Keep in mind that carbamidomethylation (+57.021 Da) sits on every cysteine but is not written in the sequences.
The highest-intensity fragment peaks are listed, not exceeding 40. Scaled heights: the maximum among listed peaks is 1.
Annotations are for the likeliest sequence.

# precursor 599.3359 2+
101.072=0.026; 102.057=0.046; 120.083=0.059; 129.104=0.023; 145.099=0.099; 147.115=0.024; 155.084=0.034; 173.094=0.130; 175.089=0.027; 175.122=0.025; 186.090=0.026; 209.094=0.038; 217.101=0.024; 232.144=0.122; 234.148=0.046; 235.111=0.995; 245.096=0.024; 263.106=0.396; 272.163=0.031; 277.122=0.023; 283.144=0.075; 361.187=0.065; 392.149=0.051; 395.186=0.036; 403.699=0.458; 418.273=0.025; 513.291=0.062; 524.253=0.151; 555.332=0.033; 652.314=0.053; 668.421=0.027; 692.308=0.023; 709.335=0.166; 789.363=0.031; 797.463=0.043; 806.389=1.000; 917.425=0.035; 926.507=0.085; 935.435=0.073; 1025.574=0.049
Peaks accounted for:
147.12 → y1 +K
234.15 → y2 +S
418.27 → y4 +AI
555.33 → y5 +H
668.42 → y6 +L
797.46 → y7 +E
926.51 → y8 +E
1025.57 → y9 +V
513.29 → y9++
173.09 → b2 +TA
272.16 → b3 +V
129.10 → y1-H2O
155.08 → b2-H2O
145.10 → a2
102.06 → imm(E)
Assignment: TAVEELHAISK
Conf.: probable, 90%
Alternatives: none close
Modifications: none
Precursor error: +14.3 ppm
Matched intensity: 16%
Order not fixed by the main ion series: T1-A2, A8-I9

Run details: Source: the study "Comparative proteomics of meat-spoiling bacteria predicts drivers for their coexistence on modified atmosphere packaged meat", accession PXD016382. Recorded for this sample: material: bacterial cells; medium: meat simulation medium; time: exponential growth phase. Digestion of the proteins employed trypsin. Mass spectrometer Q Exactive HF-X, fragmentation HCD.